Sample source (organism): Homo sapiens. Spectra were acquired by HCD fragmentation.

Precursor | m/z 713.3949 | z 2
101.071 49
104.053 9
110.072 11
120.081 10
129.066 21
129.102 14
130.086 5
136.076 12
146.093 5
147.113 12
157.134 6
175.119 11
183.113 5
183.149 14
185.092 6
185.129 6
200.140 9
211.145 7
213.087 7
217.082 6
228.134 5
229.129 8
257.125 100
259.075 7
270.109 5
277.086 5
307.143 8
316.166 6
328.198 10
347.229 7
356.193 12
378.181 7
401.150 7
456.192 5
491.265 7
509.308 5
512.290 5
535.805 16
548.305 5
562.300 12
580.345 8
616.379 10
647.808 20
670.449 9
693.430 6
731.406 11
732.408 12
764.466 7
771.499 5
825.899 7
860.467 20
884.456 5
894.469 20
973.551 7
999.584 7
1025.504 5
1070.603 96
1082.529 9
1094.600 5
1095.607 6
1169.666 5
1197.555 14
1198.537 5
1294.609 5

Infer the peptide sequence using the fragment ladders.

The precursor has m/z 713.3949 and charge 2+, which gives a neutral mass of 1424.775 Da.

The y ions, taken from the C-terminus, build up from water plus a proton (19.018):
y1 147.113: +128.095 = K
y2 307.143: +160.030 = C(+57.02)
y3 378.181: +71.038 = A
y4 491.265: +113.084 = L/I
y5 562.300: +71.035 = A
y7 732.408: +170.108 = a gap consistent with A + V, or G + L/I
y? 860.467: +128.059 = a gap consistent with Q, or A + G
y? 973.551: +113.084 = L/I
y? 1070.603: +97.052 = P
y? 1169.666: +99.063 = V
Last y -> MH+ (whole peptide): 256.12 = maybe Q + Q

Starting from a proton (1.007), the b series reads from the N-terminus:
b? 129.066: +128.059 = a gap consistent with Q, or A + G
b? 257.125: +128.059 = Q
b? 356.193: +99.068 = V

So far the sequence reads [128.059 Da]QVPL[128.059 Da][170.108 Da]ALAC(cam)K, with masses in place of the unread parts. L = Leu or Ile.

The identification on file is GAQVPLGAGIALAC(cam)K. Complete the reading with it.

128.059: GA, 128.059 by calculation
128.059: GA, 128.059 by calculation
170.108: GI, 170.106 by calculation
Whole peptide: calculated 1424.781 Da, measured 1424.775.

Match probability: 99%
Matched peaks:
101.071 → a2
129.066 → b2
129.102 → y1-H2O
130.086 → y1-NH3
147.113 → y1
157.134 → IA-CO internal
183.149 → PL-CO internal
185.129 → IA internal
200.140 → QV-CO internal
211.145 → PL internal
228.134 → QV internal
229.129 → a3
257.125 → b3
307.143 → y2
328.198 → a4
356.193 → b4
378.181 → y3
491.265 → y4
509.308 → PLGAGI internal
535.805 → y11^2
562.300 → y5
732.408 → y7
860.467 → y9
973.551 → y10
1070.603 → y11
1169.666 → y12